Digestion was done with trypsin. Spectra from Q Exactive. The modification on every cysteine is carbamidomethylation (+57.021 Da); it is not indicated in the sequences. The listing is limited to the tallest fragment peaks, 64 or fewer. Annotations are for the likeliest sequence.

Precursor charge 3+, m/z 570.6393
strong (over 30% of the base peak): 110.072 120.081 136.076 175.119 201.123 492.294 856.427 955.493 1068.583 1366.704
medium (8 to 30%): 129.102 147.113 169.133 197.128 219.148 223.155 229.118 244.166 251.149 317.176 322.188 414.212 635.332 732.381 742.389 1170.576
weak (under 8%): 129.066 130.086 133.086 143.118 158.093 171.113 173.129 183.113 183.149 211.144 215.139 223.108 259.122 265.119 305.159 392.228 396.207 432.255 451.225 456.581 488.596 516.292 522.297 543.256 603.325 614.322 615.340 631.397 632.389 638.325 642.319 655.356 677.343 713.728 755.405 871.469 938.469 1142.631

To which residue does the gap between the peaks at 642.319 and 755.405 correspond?
For a gap of 113.086, the match is leucine or isoleucine (L/I), with residue mass 113.084.

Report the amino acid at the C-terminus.
Arginine, symbol R.

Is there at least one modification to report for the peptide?
No, none to report.

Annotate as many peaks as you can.
110.072 is Imm-H, 120.081 is Imm-F, 955.493 is y8, 136.076 is Imm-Y, 1068.583 is y9, 201.123 is a2, 492.294 is y4, 175.119 is y1, 856.427 is y7, 251.149 is internal LH, 414.212 is internal YLH, 322.188 is y2, 223.155 is internal LH-CO, 229.118 is b2, 742.389 is y6, 938.469 is y8-NH3, 655.356 is y5, 755.405 is b6, 603.325 is y10(2+), 143.118 is internal GL-CO, 642.319 is b5, 638.325 is b11(2+), 305.159 is y2-NH3, 171.113 is internal GL, 158.093 is y1-NH3, 543.256 is internal EYLH

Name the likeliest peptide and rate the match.
VEYLHLVNSYGLFR (secure, 99%)

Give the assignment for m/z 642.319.
m/z 642.319 is labelled b5, which refers to the first 5 residues (VEYLH), charge 1+.

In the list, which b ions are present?
b2, b5, b6 and b11.

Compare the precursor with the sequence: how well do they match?
The calculated m/z equals 570.6385; accordingly, the error equals +1.4 ppm.